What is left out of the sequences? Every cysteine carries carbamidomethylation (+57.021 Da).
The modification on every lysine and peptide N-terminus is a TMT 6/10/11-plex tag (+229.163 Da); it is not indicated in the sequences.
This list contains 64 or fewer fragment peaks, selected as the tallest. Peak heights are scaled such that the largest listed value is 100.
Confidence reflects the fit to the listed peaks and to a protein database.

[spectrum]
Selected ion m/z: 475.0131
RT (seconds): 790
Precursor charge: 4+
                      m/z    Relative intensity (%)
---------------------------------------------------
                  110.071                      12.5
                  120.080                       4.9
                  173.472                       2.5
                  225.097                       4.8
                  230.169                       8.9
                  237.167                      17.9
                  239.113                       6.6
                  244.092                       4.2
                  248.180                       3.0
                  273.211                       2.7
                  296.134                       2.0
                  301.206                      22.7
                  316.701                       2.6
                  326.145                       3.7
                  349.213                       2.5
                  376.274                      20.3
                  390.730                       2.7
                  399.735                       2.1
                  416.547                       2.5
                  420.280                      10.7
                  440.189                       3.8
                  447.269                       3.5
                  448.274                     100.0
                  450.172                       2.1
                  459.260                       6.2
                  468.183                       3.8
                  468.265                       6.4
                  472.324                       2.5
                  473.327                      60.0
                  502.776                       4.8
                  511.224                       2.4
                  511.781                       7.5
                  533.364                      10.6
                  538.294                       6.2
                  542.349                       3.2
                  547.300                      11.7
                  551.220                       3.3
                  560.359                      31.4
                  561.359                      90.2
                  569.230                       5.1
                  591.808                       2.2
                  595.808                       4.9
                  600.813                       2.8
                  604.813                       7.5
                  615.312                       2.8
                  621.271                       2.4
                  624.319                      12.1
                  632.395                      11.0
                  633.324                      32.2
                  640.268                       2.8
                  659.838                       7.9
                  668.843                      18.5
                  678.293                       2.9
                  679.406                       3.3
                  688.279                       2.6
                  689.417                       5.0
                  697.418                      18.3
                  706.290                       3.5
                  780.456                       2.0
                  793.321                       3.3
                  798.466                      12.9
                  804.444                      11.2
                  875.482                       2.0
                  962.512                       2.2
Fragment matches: 376.274 = y1 +K, 473.327 = y2 +P, 237.167 = y2^2, 560.359 = y3 +S, 697.418 = y4 +H, 349.213 = y4^2, 798.466 = y5 +T, 399.735 = y5^2, 468.265 = y6^2 +H, 511.781 = y7^2 +S, 547.300 = y8^2 +A, 604.813 = y9^2 +D, 633.324 = y10^2 +G, 668.843 = y11^2 +A, 301.206 = b1 +A, 448.274 = b2 +F, 561.359 = b3 +L, 632.395 = b4 +A, 689.417 = b5 +G, 804.444 = b6 +D, 875.482 = b7 +A, 962.512 = b8 +S, 600.813 = b10^2 +HT, 542.349 = y3-18, 679.406 = y4-18, 780.456 = y5-18, 390.730 = y5-18^2, 459.260 = y6-18^2, 502.776 = y7-18^2, 538.294 = y8-18^2, 595.808 = y9-18^2, 624.319 = y10-18^2, 659.838 = y11-18^2, 591.808 = b10-18^2, 273.211 = a1, 420.280 = a2, 533.364 = a3, 225.097 = internal SH, 239.113 = internal HT, 244.092 = internal AGD, 296.134 = internal ASH, 326.145 = internal SHT, 110.071 = imm H, 120.080 = imm F, 230.169 = cleaved tag
Rank 1: AFLAGDASHTHSPK, very high
Modifications: only the fixed ones; Formula: C79[13C]8H135N21[15N]2O24; From protein: Phenol 2-monooxygenase-like protein (CTHT_0053520, G0SDZ2); Order not fixed by the main ion series: none

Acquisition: Sample origin: Thermochaetoides thermophila. Experimental condition: strain: CGMCC 3.17990; material: mycelium; medium: CCM medium; time: 3 days growth; temperature: 30, 50 and 55 °C mixed in one TMT set; fraction: 11. For digestion, trypsin was used. Spectra were acquired by HCD fragmentation; the instrument was Q Exactive Plus.